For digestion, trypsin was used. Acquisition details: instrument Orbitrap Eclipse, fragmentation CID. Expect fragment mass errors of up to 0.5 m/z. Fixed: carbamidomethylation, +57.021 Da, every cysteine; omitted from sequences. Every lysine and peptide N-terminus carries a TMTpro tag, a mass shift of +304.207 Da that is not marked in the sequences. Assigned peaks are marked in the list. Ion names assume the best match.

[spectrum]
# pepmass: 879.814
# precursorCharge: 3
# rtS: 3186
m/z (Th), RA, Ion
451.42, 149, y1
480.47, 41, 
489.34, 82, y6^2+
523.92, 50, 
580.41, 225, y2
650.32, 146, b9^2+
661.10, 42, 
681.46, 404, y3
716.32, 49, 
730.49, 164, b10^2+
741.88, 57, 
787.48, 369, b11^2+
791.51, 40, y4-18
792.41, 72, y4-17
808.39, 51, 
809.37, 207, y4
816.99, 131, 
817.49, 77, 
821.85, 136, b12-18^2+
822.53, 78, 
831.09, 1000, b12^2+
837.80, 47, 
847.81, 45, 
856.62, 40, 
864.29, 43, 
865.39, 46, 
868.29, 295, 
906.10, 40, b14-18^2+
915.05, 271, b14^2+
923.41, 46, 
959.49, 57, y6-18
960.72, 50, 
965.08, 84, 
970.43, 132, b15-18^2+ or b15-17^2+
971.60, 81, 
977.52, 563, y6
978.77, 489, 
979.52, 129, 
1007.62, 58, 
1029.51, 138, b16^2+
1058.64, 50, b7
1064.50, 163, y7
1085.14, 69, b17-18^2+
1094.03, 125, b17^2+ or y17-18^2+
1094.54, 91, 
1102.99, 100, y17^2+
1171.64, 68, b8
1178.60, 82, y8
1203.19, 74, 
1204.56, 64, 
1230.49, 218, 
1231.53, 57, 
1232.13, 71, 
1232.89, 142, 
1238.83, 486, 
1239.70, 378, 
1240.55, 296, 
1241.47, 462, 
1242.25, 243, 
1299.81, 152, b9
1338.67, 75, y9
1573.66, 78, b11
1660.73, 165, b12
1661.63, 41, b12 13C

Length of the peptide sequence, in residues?
18 residues.

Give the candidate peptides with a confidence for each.
QRPLTASLQCNSPAQTEK (secure, 99%)